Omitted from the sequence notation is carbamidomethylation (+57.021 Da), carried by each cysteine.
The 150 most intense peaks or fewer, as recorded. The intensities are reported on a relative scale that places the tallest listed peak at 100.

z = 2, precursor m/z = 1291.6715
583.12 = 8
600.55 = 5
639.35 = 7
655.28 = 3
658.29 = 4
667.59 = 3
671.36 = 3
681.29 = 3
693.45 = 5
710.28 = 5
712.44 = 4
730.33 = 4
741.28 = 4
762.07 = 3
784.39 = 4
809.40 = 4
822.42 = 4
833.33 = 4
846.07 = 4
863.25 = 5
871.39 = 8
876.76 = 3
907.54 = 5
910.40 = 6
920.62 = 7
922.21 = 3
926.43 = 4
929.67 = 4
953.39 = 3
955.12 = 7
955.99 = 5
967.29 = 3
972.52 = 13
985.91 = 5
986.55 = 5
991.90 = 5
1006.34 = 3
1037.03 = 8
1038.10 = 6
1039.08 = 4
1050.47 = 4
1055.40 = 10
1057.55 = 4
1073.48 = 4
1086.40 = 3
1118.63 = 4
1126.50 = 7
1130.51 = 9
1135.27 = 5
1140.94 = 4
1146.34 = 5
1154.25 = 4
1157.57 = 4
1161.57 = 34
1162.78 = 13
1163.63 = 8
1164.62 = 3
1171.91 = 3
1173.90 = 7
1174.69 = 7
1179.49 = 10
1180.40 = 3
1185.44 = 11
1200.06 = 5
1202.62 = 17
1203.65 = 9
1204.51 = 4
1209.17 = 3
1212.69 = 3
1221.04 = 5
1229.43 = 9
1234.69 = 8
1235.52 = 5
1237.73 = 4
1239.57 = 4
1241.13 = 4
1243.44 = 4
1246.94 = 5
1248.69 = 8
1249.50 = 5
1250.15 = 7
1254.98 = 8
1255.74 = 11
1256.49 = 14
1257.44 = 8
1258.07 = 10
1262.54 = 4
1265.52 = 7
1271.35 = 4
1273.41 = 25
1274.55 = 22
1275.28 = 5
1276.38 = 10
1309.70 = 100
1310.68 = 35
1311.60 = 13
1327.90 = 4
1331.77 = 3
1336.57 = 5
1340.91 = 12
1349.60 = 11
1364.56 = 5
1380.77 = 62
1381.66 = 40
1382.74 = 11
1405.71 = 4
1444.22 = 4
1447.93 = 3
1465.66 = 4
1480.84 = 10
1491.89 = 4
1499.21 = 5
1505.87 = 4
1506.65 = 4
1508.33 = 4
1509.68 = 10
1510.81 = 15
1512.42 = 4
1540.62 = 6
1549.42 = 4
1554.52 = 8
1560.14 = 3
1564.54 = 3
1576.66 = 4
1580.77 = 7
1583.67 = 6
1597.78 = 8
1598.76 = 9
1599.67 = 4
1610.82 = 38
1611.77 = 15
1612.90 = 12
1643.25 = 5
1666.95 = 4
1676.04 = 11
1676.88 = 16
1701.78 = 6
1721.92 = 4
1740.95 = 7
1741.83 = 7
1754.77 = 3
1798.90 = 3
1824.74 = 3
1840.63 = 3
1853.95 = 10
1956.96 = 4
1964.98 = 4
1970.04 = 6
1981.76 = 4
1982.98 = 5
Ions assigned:
- 671.36: y6
- 730.33: b6
- 871.39: y8
- 972.52: b8
- 1055.40: b9-H2O
- 1073.48: b9
- 1185.44: b10-NH3
- 1202.62: b10
- 1203.65: b10 M+1
- 1212.69: y11
- 1255.74: b11-H2O
- 1256.49: b11-NH3
- 1257.44: b11-NH3 M+1
- 1273.41: b11
- 1274.55: b11 M+1
- 1309.70: y12
- 1310.68: y12 M+1
- 1380.77: y13
- 1381.66: y13 M+1
- 1509.68: y14
- 1580.77: b14-NH3
- 1597.78: b14
- 1598.76: b14 M+1
- 1610.82: y15
- 1611.77: y15 M+1
- 1721.92: y16-H2O
- 1982.98: b18
Interpretation: FPLNEELETEAPNINEAAVQLIK (highly likely, 90%)
Elemental formula: C115H184N28O39
Bond coverage: 10 of 22
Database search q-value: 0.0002
Protein: assimilatory sulfite reductase (ferredoxin) (KP509_16G077400, A0A8T2T4Q0)
Organism: Ceratopteris richardii
Precursor neutral mass: 2581.328 Da

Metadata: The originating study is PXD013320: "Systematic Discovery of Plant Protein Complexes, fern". The sample material stems from Ceratopteris richardii. Recorded for this sample: run type: fraction series; material: frond extract; extract: native extract, size exclusion chromatography. The digesting enzyme was trypsin. Instrument: Orbitrap Fusion. Fragment m/z values are accurate only to about 0.5.